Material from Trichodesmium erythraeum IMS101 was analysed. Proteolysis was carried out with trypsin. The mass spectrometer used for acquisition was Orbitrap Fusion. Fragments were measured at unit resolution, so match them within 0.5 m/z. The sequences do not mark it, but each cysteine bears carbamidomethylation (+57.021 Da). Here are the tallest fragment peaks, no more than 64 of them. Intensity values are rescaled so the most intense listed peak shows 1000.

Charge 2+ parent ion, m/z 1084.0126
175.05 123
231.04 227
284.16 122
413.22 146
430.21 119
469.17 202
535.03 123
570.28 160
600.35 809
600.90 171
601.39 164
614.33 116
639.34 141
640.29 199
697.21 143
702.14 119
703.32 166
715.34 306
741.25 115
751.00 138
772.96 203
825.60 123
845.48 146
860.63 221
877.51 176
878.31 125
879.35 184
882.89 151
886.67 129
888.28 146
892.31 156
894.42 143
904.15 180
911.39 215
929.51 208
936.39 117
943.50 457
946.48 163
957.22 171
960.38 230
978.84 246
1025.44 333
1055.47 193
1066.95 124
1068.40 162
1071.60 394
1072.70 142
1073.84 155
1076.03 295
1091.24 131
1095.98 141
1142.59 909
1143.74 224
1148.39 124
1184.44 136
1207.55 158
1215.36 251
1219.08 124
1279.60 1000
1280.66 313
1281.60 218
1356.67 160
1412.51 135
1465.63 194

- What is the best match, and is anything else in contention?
  1. TEDGGQNWHAQVEDAVGVVR (near certain)

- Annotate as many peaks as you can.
  m/z 175.05: y1
m/z 231.04: b2
m/z 413.22: y4-NH3
m/z 430.21: y4
m/z 570.28: b6-H2O
m/z 600.35: y6
m/z 640.29: y12²⁺
m/z 702.14: b7
m/z 715.34: y7
m/z 882.89: y16²⁺
m/z 888.28: b8
m/z 911.39: y17²⁺
m/z 943.50: y9
m/z 1025.44: b9
m/z 1068.40: a10
m/z 1071.60: y10
m/z 1072.70: y10 isotope
m/z 1142.59: y11
m/z 1143.74: y11 isotope
m/z 1279.60: y12
m/z 1280.66: y12 isotope
m/z 1465.63: y13

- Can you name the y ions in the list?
  y1, y4, y6, y7, y9, y10, y11, y12, y13, y16 and y17.

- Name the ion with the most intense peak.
  It is y12 at m/z 1279.60: the last 12 residues (HAQVEDAVGVVR), charge 1+.

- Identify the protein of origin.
  Photosystem II assembly protein Ycf48 (ycf48, Q10YT1), residues 157 to 176.